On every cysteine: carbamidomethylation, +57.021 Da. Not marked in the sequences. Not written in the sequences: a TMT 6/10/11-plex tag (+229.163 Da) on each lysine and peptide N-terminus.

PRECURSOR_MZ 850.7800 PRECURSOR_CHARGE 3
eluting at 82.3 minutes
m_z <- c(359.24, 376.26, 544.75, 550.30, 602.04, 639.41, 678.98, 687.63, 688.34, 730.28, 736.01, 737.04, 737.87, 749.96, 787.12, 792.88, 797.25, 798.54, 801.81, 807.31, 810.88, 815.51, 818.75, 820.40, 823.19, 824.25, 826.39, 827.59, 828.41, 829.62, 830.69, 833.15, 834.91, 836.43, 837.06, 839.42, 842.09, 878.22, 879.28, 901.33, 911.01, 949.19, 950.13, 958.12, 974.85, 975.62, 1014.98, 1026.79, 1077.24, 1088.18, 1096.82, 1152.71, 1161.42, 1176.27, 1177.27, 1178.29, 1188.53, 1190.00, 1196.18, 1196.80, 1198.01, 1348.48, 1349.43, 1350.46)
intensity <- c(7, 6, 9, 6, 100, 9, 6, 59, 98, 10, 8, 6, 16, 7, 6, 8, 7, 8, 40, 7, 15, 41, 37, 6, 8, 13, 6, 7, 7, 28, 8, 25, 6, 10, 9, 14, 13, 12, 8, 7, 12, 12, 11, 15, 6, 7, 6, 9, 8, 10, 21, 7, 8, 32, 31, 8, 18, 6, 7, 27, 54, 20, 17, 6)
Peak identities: b1 at 359.24 | b6²⁺ at 602.04 | b8²⁺ at 688.34 | b4 at 730.28 | b9²⁺ at 737.87 | b10²⁺ at 801.81 | b11²⁺ at 837.06 | y8 at 878.22 | y8 isotope at 879.28 | y15²⁺ at 911.01 | y9 at 949.19 | b14²⁺ at 958.12 | y16²⁺ at 975.62 | y10 at 1077.24 | y18²⁺ at 1096.82 | y11 at 1176.27 | b18²⁺ at 1188.53 | y13 at 1348.48 | y13 isotope at 1349.43
First choice: ELEEKDGDVQAGANLSFNR - very high, 99%
PTMs: only the fixed ones
Elemental formula: C103[13C]8H178N28[15N]2O38
Theoretical neutral mass: 2549.3127 Da
Mass error: +2.1 ppm
Backbone bonds with an ion: 10 of 18
Protein: Cytoplasmic dynein 1 intermediate chain 1 (DYNC1I1, O14576)
Residues: 259-277
Taxon: Homo sapiens
Observed mass: 2549.318 Da

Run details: Taxon: Homo sapiens. The study tests whether modulating Wnt signalling (WNT3A, WNT4, WNT5A, WNT5B, WNT5A plus WNT5B, or the tankyrase inhibitor G007-LK) helps hiPSC-derived stage 7 insulin-producing cells mature toward adult human islets. Cells from three hiPSC lines at stages S6, S7 day 7, S7 day 14 and Wnt-modulated S7 cells, together with pooled adult human islets, were compared by TMT 11-plex global proteomics. Each LC-MS run is one basic-pH fraction of a multiplexed pool, so each run holds all conditions. The sample: run type: fraction series; material: hiPSC-derived pancreatic endocrine cells and adult pancreatic islets (mixed in TMT pool); extract: basic pH reversed-phase peptide fraction. enzyme=trypsin. Instrument: Orbitrap Fusion; fragmentation: CID. Fragments were measured at unit resolution, so match them within 0.5 m/z.